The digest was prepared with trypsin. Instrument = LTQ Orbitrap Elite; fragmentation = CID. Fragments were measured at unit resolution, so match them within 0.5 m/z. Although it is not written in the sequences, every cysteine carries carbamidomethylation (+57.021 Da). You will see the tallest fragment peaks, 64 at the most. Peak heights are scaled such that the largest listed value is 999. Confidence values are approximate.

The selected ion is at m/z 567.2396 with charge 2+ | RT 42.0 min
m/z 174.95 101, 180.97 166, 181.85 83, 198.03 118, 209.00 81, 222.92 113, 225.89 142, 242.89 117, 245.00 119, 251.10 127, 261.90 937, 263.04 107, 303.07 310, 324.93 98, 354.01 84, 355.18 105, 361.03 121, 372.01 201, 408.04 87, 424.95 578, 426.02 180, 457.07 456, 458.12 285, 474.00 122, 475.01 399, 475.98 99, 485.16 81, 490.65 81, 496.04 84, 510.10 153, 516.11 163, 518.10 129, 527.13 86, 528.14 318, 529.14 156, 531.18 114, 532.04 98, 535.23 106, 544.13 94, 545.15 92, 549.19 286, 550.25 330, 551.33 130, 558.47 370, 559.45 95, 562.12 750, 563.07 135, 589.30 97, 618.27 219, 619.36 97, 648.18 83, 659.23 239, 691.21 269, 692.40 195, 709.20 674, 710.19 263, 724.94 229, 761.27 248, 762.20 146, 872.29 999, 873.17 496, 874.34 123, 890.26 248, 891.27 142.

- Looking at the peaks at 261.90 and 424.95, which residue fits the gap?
  A residue mass of 163.06, that of tyrosine (Y), matches the observed gap of 163.05.

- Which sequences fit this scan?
  NM[Oxidation]YFSGDGAR
Est. probability: 99%
Alternatives: none

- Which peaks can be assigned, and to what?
  872.29	y8
261.90	b2
562.12	y6
709.20	y7
424.95	b3
873.17	y8 13C
475.01	y5
558.47	precursor-18^2+
303.07	y3
691.21	y7-18
710.19	y7 13C
659.23	b5
426.02	b3 13C
510.10	y9^2+
563.07	y6 13C
245.00	b2-17
355.18	y7^2+
174.95	y1
475.98	y5 13C
544.13	a4 or y6-18
408.04	b3-17

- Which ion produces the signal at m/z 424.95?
  That's b3 at m/z 424.95, in other words the first 3 residues (NMY), charge 1+.

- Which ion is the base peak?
  The ion y8 gives the peak at m/z 872.29; it corresponds to the last 8 residues (YFSGDGAR), charge 1+.

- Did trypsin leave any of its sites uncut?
  Count: 0.